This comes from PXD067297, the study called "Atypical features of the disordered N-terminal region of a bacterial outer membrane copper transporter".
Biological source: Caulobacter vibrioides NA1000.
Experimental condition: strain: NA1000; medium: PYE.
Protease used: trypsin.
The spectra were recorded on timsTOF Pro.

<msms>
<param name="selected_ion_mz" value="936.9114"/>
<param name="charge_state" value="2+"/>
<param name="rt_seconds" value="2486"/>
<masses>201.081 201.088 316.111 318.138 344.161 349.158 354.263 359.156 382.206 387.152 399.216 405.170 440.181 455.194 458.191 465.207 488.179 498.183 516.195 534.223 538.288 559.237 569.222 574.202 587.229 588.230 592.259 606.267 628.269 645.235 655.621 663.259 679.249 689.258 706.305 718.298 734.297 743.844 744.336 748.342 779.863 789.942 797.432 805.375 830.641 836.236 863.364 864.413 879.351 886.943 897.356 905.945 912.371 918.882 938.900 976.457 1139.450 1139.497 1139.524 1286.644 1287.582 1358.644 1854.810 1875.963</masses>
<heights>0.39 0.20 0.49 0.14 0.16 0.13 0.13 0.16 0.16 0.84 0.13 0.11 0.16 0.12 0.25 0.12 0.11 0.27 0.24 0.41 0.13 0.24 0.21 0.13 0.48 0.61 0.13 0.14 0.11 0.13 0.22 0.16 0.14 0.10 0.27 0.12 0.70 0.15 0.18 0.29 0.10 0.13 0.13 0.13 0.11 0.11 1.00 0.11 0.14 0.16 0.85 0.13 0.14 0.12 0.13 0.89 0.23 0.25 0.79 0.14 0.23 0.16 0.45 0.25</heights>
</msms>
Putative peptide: AEDAEAFYLDDLDTER
Match probability: 99%
Molecular formula: C80H117N19O33
Calculated monoisotopic mass: 1871.8061 Da
Intensity explained: 51%
Cleavages seen: 9 of 15
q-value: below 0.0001
Protein match: Two-component receiver protein CleE (cleE, A0A0H3CCP9)
Protein positions: 158-173
Species: Caulobacter vibrioides
Residues the ladder does not order: A1-E2, D11-R16
Interpreted peaks:
y6: 748.342
y7: 863.364
y8: 976.457
y9: 1139.524
y12²⁺: 743.844
b2: 201.088
b3: 316.111
b4: 387.152
b5: 516.195
b6: 587.229
b7: 734.297
b8: 897.356
b5-H2O: 498.183
b6-H2O: 569.222
b8-H2O: 879.351
a4: 359.156
a6: 559.237
a7: 706.305